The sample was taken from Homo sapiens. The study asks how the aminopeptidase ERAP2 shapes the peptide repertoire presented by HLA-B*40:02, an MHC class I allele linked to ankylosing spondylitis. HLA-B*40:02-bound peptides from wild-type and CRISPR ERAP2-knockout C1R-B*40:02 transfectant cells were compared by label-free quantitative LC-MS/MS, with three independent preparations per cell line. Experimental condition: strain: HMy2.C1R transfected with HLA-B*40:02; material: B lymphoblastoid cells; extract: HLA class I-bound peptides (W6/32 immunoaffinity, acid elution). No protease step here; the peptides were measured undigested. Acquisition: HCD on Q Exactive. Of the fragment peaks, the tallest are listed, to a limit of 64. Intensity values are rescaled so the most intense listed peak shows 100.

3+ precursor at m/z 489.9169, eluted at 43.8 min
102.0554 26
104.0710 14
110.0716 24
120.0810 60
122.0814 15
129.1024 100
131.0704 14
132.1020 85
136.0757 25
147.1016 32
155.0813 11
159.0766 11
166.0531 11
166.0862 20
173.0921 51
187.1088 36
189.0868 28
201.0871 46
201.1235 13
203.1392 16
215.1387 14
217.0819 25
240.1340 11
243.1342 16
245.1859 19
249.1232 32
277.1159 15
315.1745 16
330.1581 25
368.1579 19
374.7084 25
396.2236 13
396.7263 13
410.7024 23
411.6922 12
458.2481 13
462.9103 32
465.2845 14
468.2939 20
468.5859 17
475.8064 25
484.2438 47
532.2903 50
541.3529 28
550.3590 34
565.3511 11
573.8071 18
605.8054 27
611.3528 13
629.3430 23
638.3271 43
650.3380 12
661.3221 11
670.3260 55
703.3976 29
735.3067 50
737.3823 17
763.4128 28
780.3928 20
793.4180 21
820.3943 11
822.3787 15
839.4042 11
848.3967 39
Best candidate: KEFRDYPPLRM[Oxidation] - high, 99%
Modified residues: oxidation on M11
Monoisotopic mass: 1466.7340 Da
Backbone bonds with an ion: 5 of 10
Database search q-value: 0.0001
Order not fixed by the main ion series: F3-Y6, P8-R10
Peak assignments:
102.0554	imm E
120.0810	imm F
136.0757	imm Y
166.0531	y1
240.1340	b2-H2O
315.1745	y5++
330.1581	b5-NH3++
411.6922	b6-NH3++
468.2939	y4-CH4SO
468.5859	parent-CH4SO+++
484.2438	parent-NH3+++
532.2903	y4
573.8071	y9-CH4SO++
605.8054	y9++
629.3430	y5
638.3271	y10-CH4SO++
661.3221	y10-H2O++
670.3260	y10++
822.3787	b6-NH3
839.4042	b6